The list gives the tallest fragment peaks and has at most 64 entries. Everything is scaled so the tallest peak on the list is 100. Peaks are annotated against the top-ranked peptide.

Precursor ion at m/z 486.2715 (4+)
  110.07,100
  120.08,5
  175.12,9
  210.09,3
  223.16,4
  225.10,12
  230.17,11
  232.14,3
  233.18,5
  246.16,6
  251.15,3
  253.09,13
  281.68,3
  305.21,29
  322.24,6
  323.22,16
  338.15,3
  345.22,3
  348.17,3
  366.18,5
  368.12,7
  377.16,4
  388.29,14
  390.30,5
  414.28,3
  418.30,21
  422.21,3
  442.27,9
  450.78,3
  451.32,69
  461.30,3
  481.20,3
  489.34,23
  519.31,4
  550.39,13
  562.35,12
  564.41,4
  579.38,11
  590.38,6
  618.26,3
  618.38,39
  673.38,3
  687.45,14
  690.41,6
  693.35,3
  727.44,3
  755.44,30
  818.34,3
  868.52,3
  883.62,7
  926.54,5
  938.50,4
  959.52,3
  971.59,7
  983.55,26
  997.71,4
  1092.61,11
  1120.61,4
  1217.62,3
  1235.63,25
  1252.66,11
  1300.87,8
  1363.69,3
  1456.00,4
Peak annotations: 451.32 y1 +K[TMTpro]; 579.38 y2 +Q; 959.52 y5 +HDQ; 418.30 b1 +[TMTpro]-L; 489.34 b2 +A; 618.38 b3 +E; 755.44 b4 +H; 868.52 b5 +I; 983.55 b6 +D; 1120.61 b7 +H; 1235.63 b8 +D; 1363.69 b9 +Q; 562.35 y2-NH3; 281.68 y2-NH3++; 690.41 y3-NH3; 1217.62 b8-H2O; 390.30 a1; 590.38 a3; 727.44 a4; 1092.61 a7; 223.16 internal HI-CO; 225.10 internal DH-CO; 251.15 internal HI; 253.09 internal DH; 338.15 internal AEH; 366.18 internal HID; 368.12 internal DHD; 481.20 internal IDHD; 110.07 immonium H; 305.21 whole tag
ID: [TMTpro]-LAEHIDHDQQK[TMTpro]
Probability correct: 99%
Could also be: n/a
Modifications: a TMTpro tag on the N-terminus and a TMTpro tag on K11
Chemical formula: C72[13C]14H138N20[15N]4O26
Calculated mass: 1941.0565 Da
Mass error: +0.2 ppm
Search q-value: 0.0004
Species: Python bivittatus
Neutral mass: 1941.057 Da
Residues whose order the peaks leave open: none

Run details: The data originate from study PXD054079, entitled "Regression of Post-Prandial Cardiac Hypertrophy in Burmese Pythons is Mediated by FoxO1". Sample source (organism): Python bivittatus. The sample: material: heart ventricle tissue; mixed: pooled feeding timepoints (TMT multiplex). The proteins had been digested by trypsin. The data come from Q Exactive HF-X. Peaks come from MaxQuant's processed lists, in which most multiply charged fragments are given as 1+.